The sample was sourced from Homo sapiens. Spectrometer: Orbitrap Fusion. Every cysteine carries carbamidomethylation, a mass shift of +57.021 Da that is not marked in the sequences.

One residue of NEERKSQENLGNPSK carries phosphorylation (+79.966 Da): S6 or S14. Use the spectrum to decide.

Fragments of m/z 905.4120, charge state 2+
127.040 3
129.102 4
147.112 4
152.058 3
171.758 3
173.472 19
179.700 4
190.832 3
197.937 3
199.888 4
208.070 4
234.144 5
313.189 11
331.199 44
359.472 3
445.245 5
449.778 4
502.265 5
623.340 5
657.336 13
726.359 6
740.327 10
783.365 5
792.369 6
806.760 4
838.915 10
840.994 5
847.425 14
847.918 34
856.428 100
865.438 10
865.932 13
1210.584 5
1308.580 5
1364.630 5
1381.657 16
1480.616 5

The site is S6, that is, NEERKS(ph)QENLGNPSK. When tested against y2 at 234.144, y3 at 331.199 and y5 at 502.265, the placement at S6 holds and the placement at S14 does not.

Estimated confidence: near certain, 99%
Explained peaks: 129.102 (y1-H2O), 147.112 (y1), 234.144 (y2), 313.189 (y3-H2O), 331.199 (y3), 445.245 (y4), 502.265 (y5), 657.336 (b5), 726.359 (b6-H3PO4), 740.327 (b12^2), 783.365 (b14-H3PO4^2), 856.428 (precursor-H3PO4^2), 1210.584 (b10-H3PO4), 1308.580 (b10), 1381.657 (b12-H3PO4)